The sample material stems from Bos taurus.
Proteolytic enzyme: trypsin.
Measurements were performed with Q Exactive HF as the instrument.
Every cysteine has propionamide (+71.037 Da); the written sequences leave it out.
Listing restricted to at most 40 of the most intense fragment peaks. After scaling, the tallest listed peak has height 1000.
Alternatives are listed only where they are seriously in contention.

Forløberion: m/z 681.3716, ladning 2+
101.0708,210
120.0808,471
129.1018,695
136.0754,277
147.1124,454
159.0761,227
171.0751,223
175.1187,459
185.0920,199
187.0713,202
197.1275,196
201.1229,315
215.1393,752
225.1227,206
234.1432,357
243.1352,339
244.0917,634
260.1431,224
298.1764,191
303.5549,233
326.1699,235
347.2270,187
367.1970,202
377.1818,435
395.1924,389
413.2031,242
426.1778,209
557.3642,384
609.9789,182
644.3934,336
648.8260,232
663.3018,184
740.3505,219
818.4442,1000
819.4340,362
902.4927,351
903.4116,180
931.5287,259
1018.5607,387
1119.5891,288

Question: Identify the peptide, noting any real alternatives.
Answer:
#1 ELTSICSPIISK (very strong, 99%)

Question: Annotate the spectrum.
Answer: 818.4442 (y7), 215.1393 (a2), 129.1018 (y1-H2O), 147.1124 (y1), 1018.5607 (y9), 557.3642 (y5), 234.1432 (y2), 243.1352 (b2), 644.3934 (y6), 201.1229 (int SI), 1119.5891 (y10), 931.5287 (y8), 413.2031 (b4-H2O), 326.1699 (b3-H2O), 225.1227 (b2-H2O), 185.0920 (int SP), 298.1764 (int SPI), 347.2270 (y3)

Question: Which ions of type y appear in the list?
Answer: y1, y2, y3, y5, y6, y7, y8, y9 and y10.

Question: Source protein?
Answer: Heat shock 70 kDa protein 4 (HSPA4, E1BBY7), residues 774 to 785.